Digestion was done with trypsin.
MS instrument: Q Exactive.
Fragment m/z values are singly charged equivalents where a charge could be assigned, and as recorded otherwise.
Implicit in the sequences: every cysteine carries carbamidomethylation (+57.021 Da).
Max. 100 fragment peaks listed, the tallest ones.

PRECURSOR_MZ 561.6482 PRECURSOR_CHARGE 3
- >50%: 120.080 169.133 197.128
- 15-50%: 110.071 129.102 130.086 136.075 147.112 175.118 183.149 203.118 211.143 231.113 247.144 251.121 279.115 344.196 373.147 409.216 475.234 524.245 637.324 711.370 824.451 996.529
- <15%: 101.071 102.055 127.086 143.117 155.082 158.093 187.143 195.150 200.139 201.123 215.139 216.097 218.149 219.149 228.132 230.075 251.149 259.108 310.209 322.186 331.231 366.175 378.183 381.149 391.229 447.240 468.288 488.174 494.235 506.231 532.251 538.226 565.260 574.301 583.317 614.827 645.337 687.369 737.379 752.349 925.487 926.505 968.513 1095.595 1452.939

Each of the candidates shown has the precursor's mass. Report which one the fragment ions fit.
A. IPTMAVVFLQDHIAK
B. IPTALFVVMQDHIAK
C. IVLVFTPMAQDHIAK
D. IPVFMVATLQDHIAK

Final answer: D, IPVFMVATLQDHIAK.

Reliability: 0.99
Interpreted peaks: 147.112 y1, 218.149 y2, 331.231 y3, 468.288 y4, 583.317 y5, 711.370 y6, 824.451 y7, 925.487 y8, 996.529 y9, 1095.595 y10, 687.369 y12++, 211.143 b2, 310.209 b3, 129.102 y1-H2O, 130.086 y1-NH3, 200.139 y2-H2O, 201.123 y2-NH3, 183.149 a2, 322.186 internal HIA, 344.196 internal PVF, 366.175 internal DHI, 378.183 internal VFM, 381.149 internal QDH, 475.234 internal PVFM, 494.235 internal LQDH, 574.301 internal PVFMV, 645.337 internal PVFMVA, 101.071 immonium Q, 110.071 immonium H, 120.080 immonium F